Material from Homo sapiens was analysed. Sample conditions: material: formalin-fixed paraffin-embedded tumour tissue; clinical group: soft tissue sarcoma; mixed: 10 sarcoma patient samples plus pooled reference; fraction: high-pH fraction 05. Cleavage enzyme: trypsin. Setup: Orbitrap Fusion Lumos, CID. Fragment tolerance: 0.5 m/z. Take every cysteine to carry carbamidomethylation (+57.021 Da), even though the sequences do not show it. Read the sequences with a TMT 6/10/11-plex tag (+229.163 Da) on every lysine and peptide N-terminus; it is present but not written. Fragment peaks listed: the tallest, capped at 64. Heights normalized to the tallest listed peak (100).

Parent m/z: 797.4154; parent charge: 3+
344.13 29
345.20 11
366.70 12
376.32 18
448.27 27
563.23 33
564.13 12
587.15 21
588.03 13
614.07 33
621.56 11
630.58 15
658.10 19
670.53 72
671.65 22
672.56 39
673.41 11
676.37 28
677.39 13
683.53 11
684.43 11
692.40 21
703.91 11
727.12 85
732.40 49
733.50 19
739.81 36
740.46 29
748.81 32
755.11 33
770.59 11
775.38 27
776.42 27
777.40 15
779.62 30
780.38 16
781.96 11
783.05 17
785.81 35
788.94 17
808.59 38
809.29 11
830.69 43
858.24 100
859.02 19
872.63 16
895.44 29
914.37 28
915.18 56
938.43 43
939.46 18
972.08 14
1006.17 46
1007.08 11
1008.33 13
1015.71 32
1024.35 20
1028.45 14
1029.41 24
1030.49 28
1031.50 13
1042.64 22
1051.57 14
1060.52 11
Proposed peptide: NYFENTDILIYVIDSADR (very likely, 90%)
Modifications: only the fixed ones
Calculated mass: 2389.2004 Da
Error: +10.0 ppm
Share of listed intensity explained: 36%
Cleavages seen: 7 of 17
Source protein: ADP-ribosylation factor-like protein 3 (ARL3, P36405)
Residues: 80-97
Protein's organism: Homo sapiens
Order not shown by the fragments: N1-L9, A16-R18
Assignments:
858.24  b(12)^2
727.12  b(10)^2
670.53  b(9)^2
938.43  y(8)
808.59  b(11)^2
563.23  y(5)
1015.71  b(15)^2
344.13  b(1) or y(3)-NH3
676.37  y(6)
775.38  y(7)
448.27  y(4)
939.46  y(8) M+1
1051.57  y(9)
972.08  b(14)^2
677.39  y(6) M+1
564.13  y(5) M+1